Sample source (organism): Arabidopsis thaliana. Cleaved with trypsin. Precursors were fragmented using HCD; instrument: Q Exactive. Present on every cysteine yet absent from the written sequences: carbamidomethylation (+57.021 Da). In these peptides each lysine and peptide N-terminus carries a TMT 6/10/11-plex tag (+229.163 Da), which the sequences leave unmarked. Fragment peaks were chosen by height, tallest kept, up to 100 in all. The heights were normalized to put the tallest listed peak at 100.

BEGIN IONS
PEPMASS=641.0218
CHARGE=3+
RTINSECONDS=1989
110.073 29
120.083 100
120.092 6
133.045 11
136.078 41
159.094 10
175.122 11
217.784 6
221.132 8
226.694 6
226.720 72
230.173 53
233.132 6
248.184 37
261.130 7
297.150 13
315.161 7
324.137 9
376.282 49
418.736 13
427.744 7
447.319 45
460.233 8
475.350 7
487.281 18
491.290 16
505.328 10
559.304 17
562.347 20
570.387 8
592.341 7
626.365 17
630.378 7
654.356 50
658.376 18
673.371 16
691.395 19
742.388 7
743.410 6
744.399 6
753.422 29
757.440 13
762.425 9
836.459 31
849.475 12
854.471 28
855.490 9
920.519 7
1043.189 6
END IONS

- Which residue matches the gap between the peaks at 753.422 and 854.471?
  Observed difference: 101.049. Matching residue: threonine (T). Residue mass: 101.048.

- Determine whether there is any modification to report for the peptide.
  No modification to report.

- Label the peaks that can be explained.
  immonium F 120.083 | tag ion 230.173 | b4 654.356 | y1 376.282 | y2 447.319 | immonium Y 136.078 | b6-H2O 836.459 | b5 753.422 | b6 854.471 | y3 562.347 | y4 691.395 | a4 626.365 | b3 491.290 | y4-H2O 673.371 | y6 849.475 | y5 762.425 | y7 920.519 | y12^2 744.399

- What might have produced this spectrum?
  GFGYVTFASAEDAK [99%]